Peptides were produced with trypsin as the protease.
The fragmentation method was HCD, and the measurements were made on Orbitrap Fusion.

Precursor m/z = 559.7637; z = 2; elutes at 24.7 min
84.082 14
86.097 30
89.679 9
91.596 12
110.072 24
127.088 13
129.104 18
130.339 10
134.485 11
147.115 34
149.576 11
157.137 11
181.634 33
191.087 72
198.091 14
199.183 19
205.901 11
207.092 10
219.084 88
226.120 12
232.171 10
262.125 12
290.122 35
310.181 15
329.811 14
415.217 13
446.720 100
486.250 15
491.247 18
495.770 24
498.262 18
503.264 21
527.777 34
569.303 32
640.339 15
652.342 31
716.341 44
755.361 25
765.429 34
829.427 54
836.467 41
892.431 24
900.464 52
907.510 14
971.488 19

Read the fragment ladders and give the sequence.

The precursor has m/z 559.7637 and charge 2+, which gives a neutral mass of 1117.513 Da.

Here is the y series, read from the C-terminus and starting from water plus a proton (19.018):
y1 147.115: +128.097 = K
y2 310.181: +163.066 = Y
y4 498.262: +188.081 = a gap that may be G + M, or S + T (this step gives no order)
y5 569.303: +71.041 = A
y6 716.341: +147.038 = M(+15.99)
y7 829.427: +113.086 = L/I
y8 900.464: +71.037 = A
Last y -> MH+ (whole peptide): 218.06 = a gap that may be A + M(+15.99), or C + D, or M + S (this step gives no order)

b ladder (N-terminus first), start = proton (1.007):
b2 219.084: +218.077 = a gap that may be A + M(+15.99), or M + S (this step gives no order)
b3 290.122: +71.038 = A

Sequence with mass gaps: {218.077}ALM[Oxidation]A{188.081}YK. L stands for leucine or isoleucine, which have the same mass.

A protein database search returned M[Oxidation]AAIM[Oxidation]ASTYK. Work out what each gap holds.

The gap of 218.077 is M[Oxidation]A, calculated 218.073.
The gap of 188.081 is ST, calculated 188.080.
Total: 1117.515 Da calculated, 1117.513 Da from the precursor.

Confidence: high, 99%
Assignments: 147.12 y1; 310.18 y2; 498.26 y4; 569.30 y5; 716.34 y6; 829.43 y7; 415.22 y7++; 900.46 y8; 486.25 y9++; 219.08 b2; 290.12 b3; 129.10 y1-H2O; 652.34 y6-CH4SO; 765.43 y7-CH4SO; 836.47 y8-CH4SO; 226.12 b3-CH4SO; 191.09 a2; 262.13 a3; 527.78 prec-CH4SO++; 84.08 imm. K-NH3; 86.10 imm. L/I